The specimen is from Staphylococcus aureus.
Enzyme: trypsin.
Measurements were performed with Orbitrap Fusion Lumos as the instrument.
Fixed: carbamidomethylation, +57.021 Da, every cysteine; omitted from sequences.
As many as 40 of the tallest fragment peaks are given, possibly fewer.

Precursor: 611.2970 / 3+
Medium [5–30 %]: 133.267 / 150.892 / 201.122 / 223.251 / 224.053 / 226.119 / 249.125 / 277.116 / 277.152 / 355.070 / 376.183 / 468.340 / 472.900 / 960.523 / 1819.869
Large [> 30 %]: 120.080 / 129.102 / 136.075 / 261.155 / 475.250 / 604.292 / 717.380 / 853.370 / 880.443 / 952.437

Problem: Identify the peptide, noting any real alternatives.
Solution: FEDKFEGVYLEVDNK
Reliability: 99%
Other candidates: nothing close

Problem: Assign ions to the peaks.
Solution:
* 120.080 = imm. F
* 129.102 = y1-H2O
* 136.075 = imm. Y
* 249.125 = a2
* 261.155 = y2
* 277.116 = b2
* 277.152 = internal YL
* 376.183 = y3
* 475.250 = y4
* 604.292 = y5
* 717.380 = y6
* 853.370 = b7
* 880.443 = y7
* 952.437 = b8

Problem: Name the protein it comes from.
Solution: Acetyltransferase family protein (BN1321_150043, A0A0U1MFH5), residues 107 to 121 (other genes whose proteins hold it: 4).